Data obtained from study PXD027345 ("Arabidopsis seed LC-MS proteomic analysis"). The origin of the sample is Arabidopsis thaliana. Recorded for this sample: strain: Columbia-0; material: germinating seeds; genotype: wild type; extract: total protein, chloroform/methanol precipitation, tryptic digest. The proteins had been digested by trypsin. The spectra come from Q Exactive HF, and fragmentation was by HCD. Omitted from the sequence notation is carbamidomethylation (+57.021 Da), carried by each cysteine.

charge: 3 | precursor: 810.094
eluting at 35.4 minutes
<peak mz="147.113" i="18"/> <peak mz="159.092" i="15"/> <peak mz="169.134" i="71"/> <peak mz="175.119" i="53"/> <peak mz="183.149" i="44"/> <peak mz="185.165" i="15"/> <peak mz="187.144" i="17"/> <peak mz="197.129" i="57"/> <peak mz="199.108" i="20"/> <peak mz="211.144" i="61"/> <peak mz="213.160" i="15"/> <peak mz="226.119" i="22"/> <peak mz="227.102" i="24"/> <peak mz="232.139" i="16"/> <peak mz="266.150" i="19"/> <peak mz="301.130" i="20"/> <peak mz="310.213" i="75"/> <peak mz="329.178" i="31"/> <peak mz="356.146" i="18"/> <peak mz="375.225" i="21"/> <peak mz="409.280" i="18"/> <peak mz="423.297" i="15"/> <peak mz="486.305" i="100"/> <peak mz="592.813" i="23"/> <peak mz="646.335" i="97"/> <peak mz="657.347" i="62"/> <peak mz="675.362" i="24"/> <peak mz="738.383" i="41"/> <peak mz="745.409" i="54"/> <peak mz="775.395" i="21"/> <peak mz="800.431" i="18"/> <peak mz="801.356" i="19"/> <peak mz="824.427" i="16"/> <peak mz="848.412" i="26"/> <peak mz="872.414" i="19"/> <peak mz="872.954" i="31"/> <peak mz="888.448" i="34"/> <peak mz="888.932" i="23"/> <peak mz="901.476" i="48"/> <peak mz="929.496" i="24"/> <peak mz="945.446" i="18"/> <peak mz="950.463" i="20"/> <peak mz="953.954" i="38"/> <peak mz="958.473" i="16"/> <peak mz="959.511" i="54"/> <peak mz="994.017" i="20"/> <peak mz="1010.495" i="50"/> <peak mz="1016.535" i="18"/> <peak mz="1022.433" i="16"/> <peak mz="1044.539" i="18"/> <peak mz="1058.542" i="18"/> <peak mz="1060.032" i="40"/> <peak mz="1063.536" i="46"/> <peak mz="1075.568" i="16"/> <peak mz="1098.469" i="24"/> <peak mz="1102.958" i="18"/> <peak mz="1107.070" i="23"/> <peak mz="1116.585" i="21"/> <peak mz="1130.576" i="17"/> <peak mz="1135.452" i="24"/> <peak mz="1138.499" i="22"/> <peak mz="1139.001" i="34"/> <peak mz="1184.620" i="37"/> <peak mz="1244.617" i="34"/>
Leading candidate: VPLVLMNSFNTHDDTQKIVEK
Est. probability: 90%
Formula: C107H174N28O34S
Theoretical neutral mass: 2427.2468 Da
Cleavages seen: 8 of 20
Measured neutral mass: 2427.260 Da
Stretches of unproven order: V1-P2, M6-N10, T11-H12, D13-I18, V19-E20
Peak annotations: 147.113 -> y1, 169.134 -> a2, 197.129 -> b2, 310.213 -> b3, 375.225 -> y3, 409.280 -> b4, 423.297 -> internal PLVL, 657.347 -> y11++, 945.446 -> y16-NH3++, 953.954 -> y16++, 1010.495 -> y17++, 1058.542 -> y9-NH3, 1060.032 -> y18++, 1075.568 -> y9